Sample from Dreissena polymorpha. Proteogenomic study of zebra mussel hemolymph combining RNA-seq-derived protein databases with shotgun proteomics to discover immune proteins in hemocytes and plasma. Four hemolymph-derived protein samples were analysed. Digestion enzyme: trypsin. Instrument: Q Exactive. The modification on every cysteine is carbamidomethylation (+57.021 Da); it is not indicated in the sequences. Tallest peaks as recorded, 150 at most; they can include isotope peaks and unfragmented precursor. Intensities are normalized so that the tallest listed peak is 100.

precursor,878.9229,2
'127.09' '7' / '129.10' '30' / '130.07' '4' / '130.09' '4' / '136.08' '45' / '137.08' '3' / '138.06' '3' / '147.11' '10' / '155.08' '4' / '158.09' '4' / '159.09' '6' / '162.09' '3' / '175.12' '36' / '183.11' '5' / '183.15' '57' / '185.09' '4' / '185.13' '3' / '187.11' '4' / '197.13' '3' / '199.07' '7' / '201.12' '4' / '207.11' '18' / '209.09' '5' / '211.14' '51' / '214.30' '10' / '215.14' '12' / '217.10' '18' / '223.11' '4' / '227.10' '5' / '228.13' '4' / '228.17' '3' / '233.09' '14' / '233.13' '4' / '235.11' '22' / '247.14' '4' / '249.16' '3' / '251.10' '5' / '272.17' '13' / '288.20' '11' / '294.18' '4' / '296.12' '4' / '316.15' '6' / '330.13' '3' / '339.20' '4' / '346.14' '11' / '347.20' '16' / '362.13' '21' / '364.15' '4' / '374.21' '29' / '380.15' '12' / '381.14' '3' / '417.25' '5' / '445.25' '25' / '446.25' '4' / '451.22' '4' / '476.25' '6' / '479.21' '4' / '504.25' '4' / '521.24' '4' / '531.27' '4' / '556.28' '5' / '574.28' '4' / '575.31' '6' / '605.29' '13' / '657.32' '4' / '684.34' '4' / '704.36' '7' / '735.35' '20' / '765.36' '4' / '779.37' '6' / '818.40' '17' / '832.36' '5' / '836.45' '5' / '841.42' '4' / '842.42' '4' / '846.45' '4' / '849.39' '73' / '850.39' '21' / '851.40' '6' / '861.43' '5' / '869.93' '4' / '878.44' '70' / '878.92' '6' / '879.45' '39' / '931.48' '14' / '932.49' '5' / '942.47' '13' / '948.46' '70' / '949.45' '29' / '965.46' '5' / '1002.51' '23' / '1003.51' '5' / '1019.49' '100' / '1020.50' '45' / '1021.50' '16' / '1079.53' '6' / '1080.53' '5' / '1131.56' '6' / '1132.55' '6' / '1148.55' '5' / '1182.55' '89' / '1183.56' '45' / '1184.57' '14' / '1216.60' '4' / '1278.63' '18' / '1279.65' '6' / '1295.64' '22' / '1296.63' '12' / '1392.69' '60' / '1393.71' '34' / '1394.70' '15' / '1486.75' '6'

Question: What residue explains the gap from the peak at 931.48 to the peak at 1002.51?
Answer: A gap of 71.03 fits alanine (A), residue mass 71.04.

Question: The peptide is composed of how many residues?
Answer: Residues: 15.

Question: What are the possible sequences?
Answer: YSEVFEAINVTNNEK 99%

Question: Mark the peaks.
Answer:
ion	m/z
y1-H2O	129.10
y1-NH3	130.09
imm. Y	136.08
imm. Y isotope	137.08
y1	147.11
a2	223.11
b2-H2O	233.09
b2	251.10
b3-H2O	362.13
b3	380.15
b4	479.21
y4	504.25
y5	605.29
y6	704.36
y7	818.40
parent-H2O 2+	869.93
parent 2+	878.92
y8	931.48
y8 isotope	932.49
y9	1002.51
y9 isotope	1003.51
y10	1131.56
y10 isotope	1132.55
y11	1278.63

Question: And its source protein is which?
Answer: non-specific serine/threonine protein kinase (DPMN_177963, A0A9D4EE19), residues 48 to 62 (shared; other genes: 1).